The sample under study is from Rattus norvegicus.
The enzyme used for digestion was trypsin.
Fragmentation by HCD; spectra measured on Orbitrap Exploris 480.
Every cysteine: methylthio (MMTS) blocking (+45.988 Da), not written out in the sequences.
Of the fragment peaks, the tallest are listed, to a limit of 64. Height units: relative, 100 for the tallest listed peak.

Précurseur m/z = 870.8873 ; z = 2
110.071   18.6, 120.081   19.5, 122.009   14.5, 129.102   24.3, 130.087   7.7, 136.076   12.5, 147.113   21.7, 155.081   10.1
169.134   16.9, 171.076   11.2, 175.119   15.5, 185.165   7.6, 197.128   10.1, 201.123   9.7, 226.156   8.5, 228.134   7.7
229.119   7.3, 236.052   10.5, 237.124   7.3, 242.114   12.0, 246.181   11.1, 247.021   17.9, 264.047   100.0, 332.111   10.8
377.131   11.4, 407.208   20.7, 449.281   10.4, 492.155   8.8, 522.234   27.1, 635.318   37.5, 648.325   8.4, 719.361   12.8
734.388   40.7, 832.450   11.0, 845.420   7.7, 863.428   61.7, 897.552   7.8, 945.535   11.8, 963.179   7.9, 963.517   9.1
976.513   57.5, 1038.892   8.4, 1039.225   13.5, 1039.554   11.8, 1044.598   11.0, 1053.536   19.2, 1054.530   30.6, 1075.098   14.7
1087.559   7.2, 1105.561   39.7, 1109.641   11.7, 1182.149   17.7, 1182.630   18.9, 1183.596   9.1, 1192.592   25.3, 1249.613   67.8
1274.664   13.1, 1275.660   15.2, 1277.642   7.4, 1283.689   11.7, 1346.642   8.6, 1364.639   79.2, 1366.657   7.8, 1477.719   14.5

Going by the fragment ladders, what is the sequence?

With a charge of 2+, the precursor at m/z 870.8873 amounts to 1739.760 Da as a neutral molecule.

y series, reading in from the C-terminus, initial value water plus a proton (19.018):
y1 175.119: +156.101 = R
y3 407.208: +232.089 = a gap that may be M + T (this step gives no order)
y4 522.234: +115.026 = D
y5 635.318: +113.084 = L/I
y6 734.388: +99.070 = V
y7 863.428: +129.040 = E
y8 976.513: +113.085 = L/I
y9 1105.561: +129.048 = E
y10 1192.592: +87.031 = S
y11 1249.613: +57.021 = G
y12 1364.639: +115.026 = D
y13 1477.719: +113.080 = L/I
Beyond the last y ion, up to the whole peptide (MH+): 263.05 = a gap that may be C(+45.99) + N (this step gives no order)

b ions in order from the N-terminus, measured from a proton (1.007):
b2 264.047: +263.040 = a gap that may be C(+45.99) + N (this step gives no order)
b3 377.131: +113.084 = L/I
b4 492.155: +115.024 = D

Together the steps give [gap 263.040]LDGSELEVLD[gap 232.089]R, with each open stretch written as its mass. L stands for leucine or isoleucine, which have the same mass.

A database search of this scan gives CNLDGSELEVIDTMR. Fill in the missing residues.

The gap of 263.040 is C(+45.99)N, calculated 263.040.
The gap of 232.089 is TM, calculated 232.088.
The whole peptide comes to 1739.753 Da, against 1739.760 measured.

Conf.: 99%
What each peak is: [(264.047, "b2"), (1364.639, "y12"), (1249.613, "y11"), (863.428, "y7"), (976.513, "y8"), (734.388, "y6"), (1105.561, "y9"), (635.318, "y5"), (522.234, "y4"), (1192.592, "y10"), (407.208, "y3"), (247.021, "b2-17"), (175.119, "y1"), (122.009, "a1"), (1477.719, "y13"), (377.131, "b3"), (236.052, "a2"), (201.123, "internal LD-28"), (492.155, "b4"), (228.134, "internal NL"), (845.420, "y7-18"), (229.119, "internal LD")]